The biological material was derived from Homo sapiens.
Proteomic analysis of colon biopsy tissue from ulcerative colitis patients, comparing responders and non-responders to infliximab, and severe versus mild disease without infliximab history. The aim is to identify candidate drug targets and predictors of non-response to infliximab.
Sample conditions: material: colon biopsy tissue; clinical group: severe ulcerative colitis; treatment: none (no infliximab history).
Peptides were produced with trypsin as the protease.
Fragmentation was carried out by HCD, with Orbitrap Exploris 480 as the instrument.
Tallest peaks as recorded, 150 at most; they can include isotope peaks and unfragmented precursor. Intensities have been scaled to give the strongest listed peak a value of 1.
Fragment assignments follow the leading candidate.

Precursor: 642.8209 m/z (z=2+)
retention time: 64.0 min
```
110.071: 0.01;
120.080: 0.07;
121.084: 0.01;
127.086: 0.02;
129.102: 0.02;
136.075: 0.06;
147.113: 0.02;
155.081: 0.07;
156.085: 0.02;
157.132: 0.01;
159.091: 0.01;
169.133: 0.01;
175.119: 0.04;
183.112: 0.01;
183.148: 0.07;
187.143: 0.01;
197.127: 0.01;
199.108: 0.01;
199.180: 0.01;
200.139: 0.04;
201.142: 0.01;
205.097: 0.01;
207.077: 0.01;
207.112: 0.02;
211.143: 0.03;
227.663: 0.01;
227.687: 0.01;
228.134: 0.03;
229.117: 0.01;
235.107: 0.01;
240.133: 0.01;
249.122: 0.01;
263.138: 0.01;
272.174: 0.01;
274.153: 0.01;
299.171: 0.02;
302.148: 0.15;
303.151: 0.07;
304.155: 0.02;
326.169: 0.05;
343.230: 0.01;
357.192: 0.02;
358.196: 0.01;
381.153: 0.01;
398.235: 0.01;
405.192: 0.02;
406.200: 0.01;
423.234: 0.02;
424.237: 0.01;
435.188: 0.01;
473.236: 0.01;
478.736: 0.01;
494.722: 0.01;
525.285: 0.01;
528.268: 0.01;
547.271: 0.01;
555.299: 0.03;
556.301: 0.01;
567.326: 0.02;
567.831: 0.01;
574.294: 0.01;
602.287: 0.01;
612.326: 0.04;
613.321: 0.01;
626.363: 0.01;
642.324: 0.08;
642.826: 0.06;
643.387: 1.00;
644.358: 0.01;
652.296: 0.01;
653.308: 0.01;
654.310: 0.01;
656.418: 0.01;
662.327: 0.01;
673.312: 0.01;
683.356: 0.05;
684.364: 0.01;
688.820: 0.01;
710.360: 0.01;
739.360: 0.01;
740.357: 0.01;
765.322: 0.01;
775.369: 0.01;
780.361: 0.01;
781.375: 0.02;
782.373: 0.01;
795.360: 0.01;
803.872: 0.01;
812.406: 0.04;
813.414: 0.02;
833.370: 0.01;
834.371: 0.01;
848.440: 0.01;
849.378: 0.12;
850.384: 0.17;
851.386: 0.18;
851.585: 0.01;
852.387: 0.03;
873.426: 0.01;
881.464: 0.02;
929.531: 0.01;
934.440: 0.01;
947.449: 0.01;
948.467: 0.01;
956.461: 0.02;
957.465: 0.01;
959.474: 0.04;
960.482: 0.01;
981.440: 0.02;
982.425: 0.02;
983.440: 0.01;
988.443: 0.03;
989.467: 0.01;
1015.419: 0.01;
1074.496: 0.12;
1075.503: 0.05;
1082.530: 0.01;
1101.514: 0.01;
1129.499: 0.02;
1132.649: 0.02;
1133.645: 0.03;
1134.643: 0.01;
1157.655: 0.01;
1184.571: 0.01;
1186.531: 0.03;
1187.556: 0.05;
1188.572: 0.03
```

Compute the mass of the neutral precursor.
(m/z − 1.00728) × 2 = 1283.627 Da.

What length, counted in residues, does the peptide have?
It contains 11 residues.

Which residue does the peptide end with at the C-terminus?
The residue is arginine (R).

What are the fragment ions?
120.08 (imm F), 121.08 (imm F isotope), 159.09 (imm W), 175.12 (y1+), 183.15 (a2+), 211.14 (b2+), 326.17 (b3+), 473.24 (b4+), 555.30 (y4+), 556.30 (y4+ isotope), 602.29 (b5+), 612.33 (y5+), 673.31 (b6+), 683.36 (y6+), 684.36 (y6+ isotope), 795.36 (y7-NH3+), 812.41 (y7+), 813.41 (y7+ isotope), 959.47 (y8+), 960.48 (y8+ isotope), 1074.50 (y9+), 1075.50 (y9+ isotope), 1187.56 (y10+)

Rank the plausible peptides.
{"PLDFEAGPPWR": "confident"}

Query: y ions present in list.
y1, y4, y5, y6, y7, y8, y9 and y10.

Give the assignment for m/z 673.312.
Assignment for m/z 673.312: b6+, i.e. the first 6 residues (PLDFEA), charge 1+.

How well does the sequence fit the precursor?
Expected m/z 642.8222; deviation -2.0 ppm.